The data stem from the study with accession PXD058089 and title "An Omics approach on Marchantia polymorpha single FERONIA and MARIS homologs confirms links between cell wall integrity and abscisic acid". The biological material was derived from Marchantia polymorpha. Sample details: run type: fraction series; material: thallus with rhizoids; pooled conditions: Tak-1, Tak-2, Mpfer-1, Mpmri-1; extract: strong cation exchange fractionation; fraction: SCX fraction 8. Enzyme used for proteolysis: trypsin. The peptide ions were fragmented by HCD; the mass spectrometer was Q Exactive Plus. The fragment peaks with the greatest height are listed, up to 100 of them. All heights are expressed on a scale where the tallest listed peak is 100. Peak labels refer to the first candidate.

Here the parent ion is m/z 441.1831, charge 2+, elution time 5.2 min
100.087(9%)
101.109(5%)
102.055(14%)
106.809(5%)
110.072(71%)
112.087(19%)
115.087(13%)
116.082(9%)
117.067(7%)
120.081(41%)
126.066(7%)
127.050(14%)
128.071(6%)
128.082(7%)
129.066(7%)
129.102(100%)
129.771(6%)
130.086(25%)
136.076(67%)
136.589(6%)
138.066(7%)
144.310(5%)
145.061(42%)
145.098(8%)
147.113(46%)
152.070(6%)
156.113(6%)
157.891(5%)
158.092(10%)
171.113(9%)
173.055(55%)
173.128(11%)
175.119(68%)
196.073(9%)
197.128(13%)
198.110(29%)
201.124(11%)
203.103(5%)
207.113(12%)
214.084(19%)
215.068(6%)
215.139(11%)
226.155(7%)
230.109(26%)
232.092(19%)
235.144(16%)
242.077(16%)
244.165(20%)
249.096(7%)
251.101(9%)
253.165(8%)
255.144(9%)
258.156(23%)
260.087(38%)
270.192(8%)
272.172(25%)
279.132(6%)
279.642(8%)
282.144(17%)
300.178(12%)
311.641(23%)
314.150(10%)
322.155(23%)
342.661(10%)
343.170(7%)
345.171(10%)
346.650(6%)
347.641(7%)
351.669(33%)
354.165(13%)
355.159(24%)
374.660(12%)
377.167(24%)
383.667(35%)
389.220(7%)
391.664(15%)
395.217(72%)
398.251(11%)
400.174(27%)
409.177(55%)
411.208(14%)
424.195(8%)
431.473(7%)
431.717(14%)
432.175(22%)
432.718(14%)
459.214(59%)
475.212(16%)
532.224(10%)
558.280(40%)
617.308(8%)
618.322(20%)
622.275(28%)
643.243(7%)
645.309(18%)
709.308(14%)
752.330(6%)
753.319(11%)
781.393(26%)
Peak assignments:
175.119  y1
322.155  y2
475.212  y3
622.275  y4
311.641  y4^2
709.308  y5
355.159  y5^2
383.667  y6^2
173.055  b2
260.087  b3
158.092  y1-NH3
258.156  y2-CH4SO
411.208  y3-CH4SO
558.280  y4-CH4SO
279.642  y4-CH4SO^2
645.309  y5-CH4SO
351.669  y6-CH4SO^2
374.660  y6-H2O^2
242.077  b3-H2O
643.243  b6-CH4SO
145.061  a2
232.092  a3
432.175  p-H2O^2
110.072  H immonium
112.087  R-NH3 immonium
120.081  F immonium
Likeliest peptide: DGSFH(ox)M(ox)R, doubtful, 35%